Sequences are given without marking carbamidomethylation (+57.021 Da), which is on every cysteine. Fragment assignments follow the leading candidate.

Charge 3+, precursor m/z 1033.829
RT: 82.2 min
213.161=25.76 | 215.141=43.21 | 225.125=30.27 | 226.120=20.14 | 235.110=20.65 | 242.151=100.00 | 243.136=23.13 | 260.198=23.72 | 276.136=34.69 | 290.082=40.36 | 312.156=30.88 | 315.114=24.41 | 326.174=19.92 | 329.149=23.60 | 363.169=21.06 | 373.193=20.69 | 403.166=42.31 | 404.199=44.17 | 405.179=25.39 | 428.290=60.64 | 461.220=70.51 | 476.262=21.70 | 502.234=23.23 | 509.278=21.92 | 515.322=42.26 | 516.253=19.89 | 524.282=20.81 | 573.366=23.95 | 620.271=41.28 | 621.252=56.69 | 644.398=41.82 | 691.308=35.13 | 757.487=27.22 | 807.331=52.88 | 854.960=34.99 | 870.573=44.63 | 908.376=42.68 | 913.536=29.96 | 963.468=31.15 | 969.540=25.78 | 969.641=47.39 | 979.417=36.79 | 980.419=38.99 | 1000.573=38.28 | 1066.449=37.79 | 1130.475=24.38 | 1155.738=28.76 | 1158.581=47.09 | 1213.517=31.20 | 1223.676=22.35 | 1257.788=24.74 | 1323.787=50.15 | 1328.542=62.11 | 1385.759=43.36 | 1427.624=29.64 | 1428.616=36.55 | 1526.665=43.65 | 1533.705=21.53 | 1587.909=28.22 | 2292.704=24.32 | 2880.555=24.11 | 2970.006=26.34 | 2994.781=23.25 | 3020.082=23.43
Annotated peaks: 404.199 -> y3, 461.220 -> y4, 621.252 -> y5, 807.331 -> y6, 908.376 -> y7, 979.417 -> y8, 1066.449 -> y9, 1213.517 -> y10, 1328.542 -> y11, 1427.624 -> y12, 363.169 -> b3, 620.271 -> b5, 691.308 -> b6, 315.114 -> int CGP, 329.149 -> int QEA, 405.179 -> int FQE, 980.419 -> y8+i, 1428.616 -> y12+i
Leading candidate: [Carbamyl]-TAFQEALDAAGDKLVVVDFSATWCGPCK (0.85); something unlisted (0.15)
Elemental formula: C136H207N35O44S2
Theoretical neutral mass: 3098.4478 Da
Backbone bonds with an ion: 13 of 27
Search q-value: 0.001
Taxon: Homo sapiens
Neutral mass: 3098.465 Da
Order taken from the database: T1-F3, Q4-E5, L7-V16, P26-K28

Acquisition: Species sampled: Homo sapiens. Experimental condition: strain: MDA-MB-231; material: conditioned medium (secretome); health: breast cancer; time: 48 h conditioning. Protein cleavage by trypsin. Measured on Q Exactive HF.